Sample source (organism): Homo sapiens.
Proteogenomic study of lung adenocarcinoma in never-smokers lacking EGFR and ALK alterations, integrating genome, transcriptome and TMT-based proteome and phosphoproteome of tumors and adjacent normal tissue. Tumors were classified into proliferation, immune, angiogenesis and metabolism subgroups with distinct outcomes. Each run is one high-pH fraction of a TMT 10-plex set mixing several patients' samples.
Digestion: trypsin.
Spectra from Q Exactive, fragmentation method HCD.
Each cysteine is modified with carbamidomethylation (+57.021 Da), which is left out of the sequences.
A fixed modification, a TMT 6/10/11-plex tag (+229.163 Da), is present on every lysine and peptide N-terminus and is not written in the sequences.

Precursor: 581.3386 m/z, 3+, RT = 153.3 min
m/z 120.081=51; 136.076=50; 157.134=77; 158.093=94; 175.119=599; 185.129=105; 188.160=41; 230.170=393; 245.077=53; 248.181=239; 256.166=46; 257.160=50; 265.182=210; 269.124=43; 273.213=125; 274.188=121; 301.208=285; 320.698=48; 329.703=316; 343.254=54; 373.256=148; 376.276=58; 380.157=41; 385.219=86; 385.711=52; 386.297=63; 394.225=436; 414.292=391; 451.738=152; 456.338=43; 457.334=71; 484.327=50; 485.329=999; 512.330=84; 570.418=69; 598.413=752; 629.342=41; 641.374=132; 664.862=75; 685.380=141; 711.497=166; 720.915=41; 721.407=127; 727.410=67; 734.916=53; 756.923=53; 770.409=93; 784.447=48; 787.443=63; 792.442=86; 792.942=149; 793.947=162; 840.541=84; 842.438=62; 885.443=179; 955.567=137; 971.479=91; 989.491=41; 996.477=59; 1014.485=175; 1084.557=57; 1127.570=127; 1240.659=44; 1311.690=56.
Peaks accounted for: 157.134 = LA-CO internal, 158.093 = y1-NH3+, 175.119 = y1+, 185.129 = LA internal, 230.170 = intact tag, 245.077 = ED internal, 257.160 = y2-NH3+, 265.182 = y4++, 273.213 = a1+, 274.188 = y2+, 301.208 = b1+, 320.698 = y5-H2O++, 329.703 = y5++, 373.256 = y3+, 385.219 = y6-H2O++, 385.711 = y6-NH3++, 386.297 = a2+, 394.225 = y6++, 414.292 = b2+, 451.738 = y7++, 457.334 = a3+, 485.329 = b3+, 512.330 = y4-NH3+, 570.418 = a4+, 598.413 = b4+, 629.342 = y10++, 641.374 = y5-NH3+, 664.862 = y11++, 685.380 = b10++, 711.497 = b5+, 721.407 = y12++, 734.916 = b11++, 770.409 = y6-NH3+, 784.447 = b12++, 787.443 = y6+, 840.541 = b6+, 885.443 = y7-NH3+, 955.567 = b7+, 1014.485 = y8-NH3+, 1127.570 = y9-NH3+, 1240.659 = y10-NH3+, 1311.690 = y11-NH3+
ID: ALALLEDEERVVR
P(correct): 99%
Calculated monoisotopic mass: 1740.9937 Da | Error: +0.2 ppm | Intensity explained: 83% | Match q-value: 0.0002 | Species: Homo sapiens | Stretches of unproven order: none